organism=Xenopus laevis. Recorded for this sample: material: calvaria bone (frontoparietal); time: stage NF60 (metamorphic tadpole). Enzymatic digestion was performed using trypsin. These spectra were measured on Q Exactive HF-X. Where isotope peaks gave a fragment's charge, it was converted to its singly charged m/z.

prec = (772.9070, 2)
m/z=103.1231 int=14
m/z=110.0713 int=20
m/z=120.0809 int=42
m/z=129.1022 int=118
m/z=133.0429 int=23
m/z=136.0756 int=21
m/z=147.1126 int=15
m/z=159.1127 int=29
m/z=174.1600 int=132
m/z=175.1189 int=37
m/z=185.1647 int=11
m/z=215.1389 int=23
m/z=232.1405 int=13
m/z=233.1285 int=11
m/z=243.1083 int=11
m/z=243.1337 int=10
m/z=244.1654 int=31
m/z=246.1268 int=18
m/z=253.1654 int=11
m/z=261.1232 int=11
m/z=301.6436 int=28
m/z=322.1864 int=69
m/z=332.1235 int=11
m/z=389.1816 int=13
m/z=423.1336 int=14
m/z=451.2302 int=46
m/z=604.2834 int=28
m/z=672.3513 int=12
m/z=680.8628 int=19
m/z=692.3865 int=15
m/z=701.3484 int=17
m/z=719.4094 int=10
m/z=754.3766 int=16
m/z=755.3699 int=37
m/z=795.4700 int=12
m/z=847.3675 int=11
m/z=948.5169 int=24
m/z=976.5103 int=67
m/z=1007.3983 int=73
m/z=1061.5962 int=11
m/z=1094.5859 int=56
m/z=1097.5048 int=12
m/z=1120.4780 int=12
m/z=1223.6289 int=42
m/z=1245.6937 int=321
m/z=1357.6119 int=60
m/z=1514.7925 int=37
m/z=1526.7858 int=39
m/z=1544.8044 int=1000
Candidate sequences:
1. SPDLRPTLVDEFR | secure
Modifications: none; Calculated monoisotopic mass: 1543.7995 Da; Matched intensity: 63%; Bonds covered: 6 of 12; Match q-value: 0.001; Residues the ladder does not order: S1-P2, L4-R5, P6-D10
Peaks accounted for: 120.0809 immonium F | 175.1189 y1 | 322.1864 y2 | 451.2302 y3 | 672.3513 y11-NH3++ | 680.8628 y11++ | 976.5103 y8 | 1094.5859 b10 | 1223.6289 b11 | 1245.6937 y10 | 1544.8044 prec